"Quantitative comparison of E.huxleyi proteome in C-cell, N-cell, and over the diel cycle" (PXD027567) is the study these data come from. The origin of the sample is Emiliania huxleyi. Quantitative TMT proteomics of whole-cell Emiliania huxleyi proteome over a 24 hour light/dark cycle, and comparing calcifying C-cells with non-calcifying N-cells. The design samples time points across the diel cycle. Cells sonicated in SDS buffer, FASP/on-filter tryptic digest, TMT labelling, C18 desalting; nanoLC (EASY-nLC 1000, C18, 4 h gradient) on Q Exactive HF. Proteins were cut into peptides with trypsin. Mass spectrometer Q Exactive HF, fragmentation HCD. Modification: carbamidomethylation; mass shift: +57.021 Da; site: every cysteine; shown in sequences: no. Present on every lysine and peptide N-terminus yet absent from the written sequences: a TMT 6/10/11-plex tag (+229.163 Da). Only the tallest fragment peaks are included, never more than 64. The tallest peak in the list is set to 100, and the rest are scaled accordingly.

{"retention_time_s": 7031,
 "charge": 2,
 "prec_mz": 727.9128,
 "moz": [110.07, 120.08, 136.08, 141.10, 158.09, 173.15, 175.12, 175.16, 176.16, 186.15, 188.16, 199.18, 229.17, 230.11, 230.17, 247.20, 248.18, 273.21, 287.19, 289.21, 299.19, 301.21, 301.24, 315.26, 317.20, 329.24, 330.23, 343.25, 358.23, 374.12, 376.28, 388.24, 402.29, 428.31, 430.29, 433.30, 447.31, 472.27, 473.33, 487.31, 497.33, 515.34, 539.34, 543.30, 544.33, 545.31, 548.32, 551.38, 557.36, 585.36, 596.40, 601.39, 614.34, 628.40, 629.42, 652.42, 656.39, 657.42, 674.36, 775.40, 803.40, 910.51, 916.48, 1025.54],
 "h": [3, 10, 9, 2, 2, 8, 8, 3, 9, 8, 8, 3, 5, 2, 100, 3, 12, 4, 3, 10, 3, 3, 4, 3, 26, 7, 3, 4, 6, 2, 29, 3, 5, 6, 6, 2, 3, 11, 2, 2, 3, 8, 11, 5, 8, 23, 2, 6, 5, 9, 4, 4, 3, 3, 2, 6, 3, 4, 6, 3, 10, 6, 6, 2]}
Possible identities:
1. SIDEELYK: 99%
Chemical formula: C60[13C]8H109N11[15N]2O21
Calculated mass: 1453.8070 Da
Mass error: +2.8 ppm
Matched intensity: 54%
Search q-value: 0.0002
Order not shown by the fragments: none
Annotated peaks: 136.08 imm Y; 230.17 intact tag; 289.21 a1; 317.20 b1; 374.12 int DEE; 376.28 y1; 402.29 a2; 430.29 b2; 539.34 y2; 545.31 b3; 652.42 y3; 674.36 b4; 775.40 a5; 803.40 b5; 910.51 y5; 916.48 b6; 1025.54 y6